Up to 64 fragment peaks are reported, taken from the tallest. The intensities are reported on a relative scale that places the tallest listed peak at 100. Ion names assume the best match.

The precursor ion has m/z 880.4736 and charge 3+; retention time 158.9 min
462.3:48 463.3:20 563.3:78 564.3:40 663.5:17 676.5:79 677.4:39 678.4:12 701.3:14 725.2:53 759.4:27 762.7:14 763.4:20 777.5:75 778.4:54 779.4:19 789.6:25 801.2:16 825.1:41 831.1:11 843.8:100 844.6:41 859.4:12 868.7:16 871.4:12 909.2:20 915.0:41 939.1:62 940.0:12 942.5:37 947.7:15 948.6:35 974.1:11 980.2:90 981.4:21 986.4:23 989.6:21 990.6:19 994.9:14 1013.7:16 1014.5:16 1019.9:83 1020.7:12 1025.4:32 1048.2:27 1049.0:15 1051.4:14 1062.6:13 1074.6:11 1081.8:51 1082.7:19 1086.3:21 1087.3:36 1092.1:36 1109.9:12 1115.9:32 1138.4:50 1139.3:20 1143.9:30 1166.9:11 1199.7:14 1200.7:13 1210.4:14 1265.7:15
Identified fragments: 763.4 y8, 789.6 b15++, 831.1 b25+++, 939.1 b18++, 989.6 b9-NH3, 1025.4 b20++, 1062.6 y11, 1081.8 b21++, 1138.4 b22++, 1166.9 b23++, 1199.7 y24++, 1210.4 b24++
Likeliest peptide: KLPPNVVEESARASVSVLGDILGSAM [fairly confident, 90%]
Modified residues: none
Chemical formula: C114H195N31O38S
Precursor mass error: -0.4 ppm
Intensity explained: 17%
Backbone bonds with an ion: 9 of 25
Source protein: Alpha-2-macroglobulin (A2M, P01023)
Observed mass: 2638.399 Da
Specificity: one end was not made by the enzyme

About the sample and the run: Material from Homo sapiens was analysed. The sample: method: Orbitrap Fusion Lumos, chymotrypsin digest, CID. Digest: chymotrypsin. Peptide fragmentation: CID. Fragment masses are of low resolution, good to about 0.5 m/z.